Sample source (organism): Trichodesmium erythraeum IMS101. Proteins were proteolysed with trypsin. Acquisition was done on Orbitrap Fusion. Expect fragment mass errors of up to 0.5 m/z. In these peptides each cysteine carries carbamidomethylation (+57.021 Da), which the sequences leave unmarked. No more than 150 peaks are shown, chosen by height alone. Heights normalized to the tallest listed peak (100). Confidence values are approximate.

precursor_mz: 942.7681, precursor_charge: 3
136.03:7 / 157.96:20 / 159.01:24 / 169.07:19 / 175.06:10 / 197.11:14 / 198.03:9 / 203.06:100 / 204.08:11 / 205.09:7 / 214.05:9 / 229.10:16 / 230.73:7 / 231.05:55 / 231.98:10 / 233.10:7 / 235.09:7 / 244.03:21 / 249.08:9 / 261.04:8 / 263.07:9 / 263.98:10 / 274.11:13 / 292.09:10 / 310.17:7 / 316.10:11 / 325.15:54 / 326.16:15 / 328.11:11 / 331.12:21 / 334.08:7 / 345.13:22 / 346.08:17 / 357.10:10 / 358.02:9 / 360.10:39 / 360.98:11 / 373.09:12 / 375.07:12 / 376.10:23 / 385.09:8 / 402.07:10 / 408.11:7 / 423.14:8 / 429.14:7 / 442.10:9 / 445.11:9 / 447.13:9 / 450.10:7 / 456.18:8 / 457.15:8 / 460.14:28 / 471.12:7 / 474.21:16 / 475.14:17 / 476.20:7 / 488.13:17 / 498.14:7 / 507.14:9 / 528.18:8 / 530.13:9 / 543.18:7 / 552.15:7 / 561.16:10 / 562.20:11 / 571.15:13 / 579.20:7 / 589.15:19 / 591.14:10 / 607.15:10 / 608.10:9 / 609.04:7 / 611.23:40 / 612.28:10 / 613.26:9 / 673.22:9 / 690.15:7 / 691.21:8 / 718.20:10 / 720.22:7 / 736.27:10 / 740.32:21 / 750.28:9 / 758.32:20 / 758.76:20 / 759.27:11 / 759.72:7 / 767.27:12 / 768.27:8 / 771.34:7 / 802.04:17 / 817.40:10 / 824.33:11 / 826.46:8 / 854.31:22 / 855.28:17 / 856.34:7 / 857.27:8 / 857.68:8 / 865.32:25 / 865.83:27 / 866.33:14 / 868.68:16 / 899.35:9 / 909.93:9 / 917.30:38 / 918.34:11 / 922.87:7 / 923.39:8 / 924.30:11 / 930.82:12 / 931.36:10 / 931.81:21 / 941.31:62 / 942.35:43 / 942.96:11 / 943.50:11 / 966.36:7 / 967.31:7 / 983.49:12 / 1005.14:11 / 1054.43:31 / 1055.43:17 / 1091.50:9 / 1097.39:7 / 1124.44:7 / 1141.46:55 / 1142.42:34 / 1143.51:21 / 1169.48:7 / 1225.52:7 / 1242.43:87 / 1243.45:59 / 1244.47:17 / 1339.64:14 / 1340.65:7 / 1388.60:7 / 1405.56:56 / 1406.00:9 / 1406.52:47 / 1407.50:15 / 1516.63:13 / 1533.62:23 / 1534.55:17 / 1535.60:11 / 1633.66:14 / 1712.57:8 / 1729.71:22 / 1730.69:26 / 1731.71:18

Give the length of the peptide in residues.
Peptide length = 24 residues.

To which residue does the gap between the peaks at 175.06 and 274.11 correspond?
The distance between the peaks is 99.05, which fits the residue mass of valine (V), 99.07.

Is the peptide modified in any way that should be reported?
No modifications to list.

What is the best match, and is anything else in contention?
MVEFSGWEMPVQYTSISNEHEAVR
Match probability: 0.99

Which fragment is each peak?
y1 175.06, y2 274.11, y3 345.13, y4 474.21, y5 611.23, y6 740.32, y7 854.31, y8^2+ 471.12, y9 1054.43, y10 1141.46, y11 1242.43, y12 1405.56, y13 1533.62, y13^2+ 767.27, y15 1729.71, y15^2+ 865.32, y16^2+ 930.82, b2 231.05, b3 360.10, b4 507.14, b8 966.36, b9 1097.39, y1-NH3 157.96, y3-NH3 328.11, y4-H2O 456.18, y8-H2O 923.39, y8-NH3 924.30, y10-NH3 1124.44, y12-NH3 1388.60, y13-NH3 1516.63, a2 203.06, Imm-Y 136.03, Imm-W 159.01, b3 13C 360.98, y5 13C 612.28, y9 13C 1055.43, y10 13C 1142.42, y11 13C 1243.45, y13 13C 1534.55, y15 13C 1730.69

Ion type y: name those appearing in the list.
y1, y2, y3, y4, y5, y6, y7, y8, y9, y10, y11, y12, y13, y15 and y16.

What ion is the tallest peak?
m/z 203.06 corresponds to a2, i.e. the first 2 residues (MV), charge 1+, minus CO.

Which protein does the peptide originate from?
Aminomethyltransferase (gcvT, Q113P0), residues 28 to 51.

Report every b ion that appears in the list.
b2, b3, b4, b8 and b9.